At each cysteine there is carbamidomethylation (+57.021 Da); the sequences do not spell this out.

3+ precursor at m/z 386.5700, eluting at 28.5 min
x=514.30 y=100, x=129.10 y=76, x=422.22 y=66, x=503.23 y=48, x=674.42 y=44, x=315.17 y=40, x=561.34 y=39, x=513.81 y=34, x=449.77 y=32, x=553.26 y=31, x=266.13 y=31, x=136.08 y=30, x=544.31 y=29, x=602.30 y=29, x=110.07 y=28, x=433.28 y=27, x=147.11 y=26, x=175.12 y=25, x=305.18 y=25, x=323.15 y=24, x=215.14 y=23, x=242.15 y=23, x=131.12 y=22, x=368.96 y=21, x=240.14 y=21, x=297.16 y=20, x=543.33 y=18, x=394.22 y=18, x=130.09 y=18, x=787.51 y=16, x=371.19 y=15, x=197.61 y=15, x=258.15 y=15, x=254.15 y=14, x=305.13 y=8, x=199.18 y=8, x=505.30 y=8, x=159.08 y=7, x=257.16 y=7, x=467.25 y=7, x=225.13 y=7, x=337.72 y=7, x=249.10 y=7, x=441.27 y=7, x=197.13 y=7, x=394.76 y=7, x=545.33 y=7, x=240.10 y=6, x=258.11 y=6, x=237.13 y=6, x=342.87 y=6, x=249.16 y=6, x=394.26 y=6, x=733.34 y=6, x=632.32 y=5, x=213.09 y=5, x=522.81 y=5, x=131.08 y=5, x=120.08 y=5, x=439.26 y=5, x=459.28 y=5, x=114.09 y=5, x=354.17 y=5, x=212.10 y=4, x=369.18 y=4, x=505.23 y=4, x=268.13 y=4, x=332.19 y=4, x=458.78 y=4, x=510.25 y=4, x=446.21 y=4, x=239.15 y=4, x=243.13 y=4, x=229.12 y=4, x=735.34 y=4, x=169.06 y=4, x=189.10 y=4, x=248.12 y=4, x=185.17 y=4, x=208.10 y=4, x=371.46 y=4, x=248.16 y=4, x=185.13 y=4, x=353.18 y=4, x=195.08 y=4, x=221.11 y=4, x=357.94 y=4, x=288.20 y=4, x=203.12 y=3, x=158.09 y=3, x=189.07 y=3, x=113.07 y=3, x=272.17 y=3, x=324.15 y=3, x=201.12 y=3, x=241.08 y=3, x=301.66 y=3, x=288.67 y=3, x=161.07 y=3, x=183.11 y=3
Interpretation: LQELIQKGTK (99%)
Formula: C51H92N14O16
Mass error: +5.7 ppm
Share of listed intensity explained: 42%
Bonds covered: 9 of 9
From protein: Importin-5 (IPO5, O00410)
Position in protein: 497-506
Neutral mass: 1156.688 Da
Order not shown by the fragments: none
Fragment assignments: 129.10 y1-H2O, 130.09 y1-NH3, 147.11 y1, 225.13 b2-NH3, 242.15 b2, 248.16 y2, 272.17 y5-H2O(2+), 305.18 y3, 337.72 y6(2+), 353.18 b3-H2O, 354.17 b3-NH3, 371.19 b3, 394.26 y7(2+), 433.28 y4, 449.77 y8-H2O(2+), 458.78 y8(2+), 459.28 y8(2+) isotope, 467.25 b4-NH3, 513.81 y9-H2O(2+), 514.30 y9-NH3(2+), 522.81 y9(2+), 543.33 y5-H2O, 544.31 y5-NH3, 561.34 y5, 674.42 y6, 787.51 y7

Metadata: The sample analysed here came from Homo sapiens. The peptides come from proteins digested with trypsin. Spectra were acquired by HCD fragmentation.